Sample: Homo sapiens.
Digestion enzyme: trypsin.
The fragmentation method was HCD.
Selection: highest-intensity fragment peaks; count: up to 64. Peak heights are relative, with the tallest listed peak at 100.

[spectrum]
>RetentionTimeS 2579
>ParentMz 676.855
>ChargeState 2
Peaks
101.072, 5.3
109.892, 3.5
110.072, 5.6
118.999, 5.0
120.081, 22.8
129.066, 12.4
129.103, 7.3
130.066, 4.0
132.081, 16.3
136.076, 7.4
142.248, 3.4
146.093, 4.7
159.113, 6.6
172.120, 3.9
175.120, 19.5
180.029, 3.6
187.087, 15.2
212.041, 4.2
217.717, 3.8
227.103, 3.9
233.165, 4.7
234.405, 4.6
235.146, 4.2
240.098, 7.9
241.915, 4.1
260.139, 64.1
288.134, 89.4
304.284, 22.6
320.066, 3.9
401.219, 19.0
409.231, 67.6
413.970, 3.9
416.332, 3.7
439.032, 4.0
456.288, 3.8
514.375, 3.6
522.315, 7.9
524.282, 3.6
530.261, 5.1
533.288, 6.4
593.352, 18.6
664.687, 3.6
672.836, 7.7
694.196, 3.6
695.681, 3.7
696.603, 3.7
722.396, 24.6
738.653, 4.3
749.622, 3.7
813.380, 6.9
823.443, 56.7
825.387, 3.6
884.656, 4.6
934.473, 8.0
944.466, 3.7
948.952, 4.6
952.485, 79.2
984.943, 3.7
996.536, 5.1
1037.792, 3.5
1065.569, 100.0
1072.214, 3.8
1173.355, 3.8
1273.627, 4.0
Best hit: TWLETEALPHR
Confidence: near certain, 99%
Other contenders: nothing close
Molecular formula: C61H93N17O18
Cleavages seen: 8 of 10
Stretches of unproven order: T1-W2, P9-H10
Fragment ions:
110.072  imm(H)
175.120  y1
260.139  a2
288.134  b2
401.219  b3
409.231  y3
522.315  y4
524.282  y9-H2O++
530.261  b4
533.288  y9++
593.352  y5
722.396  y6
813.380  b7-H2O
823.443  y7
934.473  y8-H2O
944.466  b8
952.485  y8
1065.569  y9